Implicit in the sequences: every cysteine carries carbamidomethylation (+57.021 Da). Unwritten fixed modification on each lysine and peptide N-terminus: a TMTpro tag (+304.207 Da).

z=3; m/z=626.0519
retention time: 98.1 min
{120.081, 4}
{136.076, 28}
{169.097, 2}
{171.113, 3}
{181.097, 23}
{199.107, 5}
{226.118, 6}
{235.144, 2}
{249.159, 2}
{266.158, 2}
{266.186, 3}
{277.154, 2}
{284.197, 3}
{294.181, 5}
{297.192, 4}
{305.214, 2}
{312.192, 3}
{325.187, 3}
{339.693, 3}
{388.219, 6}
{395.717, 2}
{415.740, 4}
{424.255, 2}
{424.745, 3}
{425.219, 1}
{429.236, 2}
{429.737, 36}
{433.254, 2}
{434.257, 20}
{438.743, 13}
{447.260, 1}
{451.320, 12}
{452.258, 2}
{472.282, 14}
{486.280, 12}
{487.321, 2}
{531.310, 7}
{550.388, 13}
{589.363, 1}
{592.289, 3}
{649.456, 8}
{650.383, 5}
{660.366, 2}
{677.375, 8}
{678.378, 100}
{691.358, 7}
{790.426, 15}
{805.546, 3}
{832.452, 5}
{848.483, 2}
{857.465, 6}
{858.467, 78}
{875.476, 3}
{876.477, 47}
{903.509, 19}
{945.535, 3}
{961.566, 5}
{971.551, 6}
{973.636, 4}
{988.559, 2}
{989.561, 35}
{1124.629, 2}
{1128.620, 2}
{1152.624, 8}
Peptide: DGDVVLPAGVVVK - 90%
Mods: only the fixed ones
Chemical formula: C73[13C]14H148N16[15N]4O24
Calculated monoisotopic mass: 1875.1326 Da
Mass error: +0.7 ppm
Intensity explained: 14%
Bond coverage: 9 of 12
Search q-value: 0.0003
Precursor neutral mass: 1875.134 Da
Peak annotations: b6 (903.509); b5 (790.426); y2 (550.388); y1 (451.320); y3 (649.456); b4 (691.358); y7 (973.636); b3 (592.289); y5 (805.546); y7++ (487.321); tag ion (305.214); b9 (1128.620)

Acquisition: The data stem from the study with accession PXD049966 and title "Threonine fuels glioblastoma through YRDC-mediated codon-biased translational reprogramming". The biological material was derived from Homo sapiens. Conditions of this sample: strain: GSC456; material: glioblastoma stem cells; health: glioblastoma; fraction: 04. Protease for the digest: trypsin. Measured on Orbitrap Fusion Lumos (HCD).